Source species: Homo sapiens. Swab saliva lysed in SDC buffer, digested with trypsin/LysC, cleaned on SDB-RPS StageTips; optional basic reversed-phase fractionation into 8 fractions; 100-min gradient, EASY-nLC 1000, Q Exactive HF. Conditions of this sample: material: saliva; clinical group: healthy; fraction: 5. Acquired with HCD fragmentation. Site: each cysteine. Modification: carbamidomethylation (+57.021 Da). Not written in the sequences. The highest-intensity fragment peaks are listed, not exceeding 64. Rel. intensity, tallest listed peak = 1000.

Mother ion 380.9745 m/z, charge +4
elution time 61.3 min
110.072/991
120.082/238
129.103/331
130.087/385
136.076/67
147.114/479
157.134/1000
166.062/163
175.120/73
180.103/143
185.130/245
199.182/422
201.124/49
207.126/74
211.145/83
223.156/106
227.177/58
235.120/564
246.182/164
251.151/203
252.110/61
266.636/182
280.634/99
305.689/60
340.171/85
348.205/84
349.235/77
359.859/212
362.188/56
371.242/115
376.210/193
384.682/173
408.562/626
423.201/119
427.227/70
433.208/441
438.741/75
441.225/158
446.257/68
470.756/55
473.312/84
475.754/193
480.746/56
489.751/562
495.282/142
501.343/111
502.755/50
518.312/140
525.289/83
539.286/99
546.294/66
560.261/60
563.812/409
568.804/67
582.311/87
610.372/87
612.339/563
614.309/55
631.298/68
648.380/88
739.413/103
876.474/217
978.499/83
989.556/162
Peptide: ALLPHLHEHNLVK (0.99)
Modified residues: none; Molecular formula: C70H113N21O17; Calculated mass: 1519.8623 Da; Error: +4.3 ppm; Explained intensity: 65%; Cleavages seen: 10 of 12; Protein match: Conserved oligomeric Golgi complex subunit 7 (COG7, P83436); Stretches of unproven order: A1-L2, N10-L11
Labelled peaks: 147.114 = y1+; 246.182 = y2+; 473.312 = y4+; 610.372 = y5+; 305.689 = y5++; 739.413 = y6+; 876.474 = y7+; 438.741 = y7++; 989.556 = y8+; 495.282 = y8++; 563.812 = y9++; 376.210 = y9+++; 612.339 = y10++; 408.562 = y10+++; 446.257 = y11+++; 185.130 = b2+; 129.103 = y1-H2O+; 130.087 = y1-NH3+; 157.134 = a2+; 199.182 = internal-LL-CO; 207.126 = internal-PH-CO; 211.145 = internal-LP; 223.156 = internal-HL-CO; 227.177 = internal-LL; 235.120 = internal-PH; 251.151 = internal-HL; 252.110 = internal-HN; 348.205 = internal-LPH; 614.309 = internal-PHLHE; 110.072 = imm H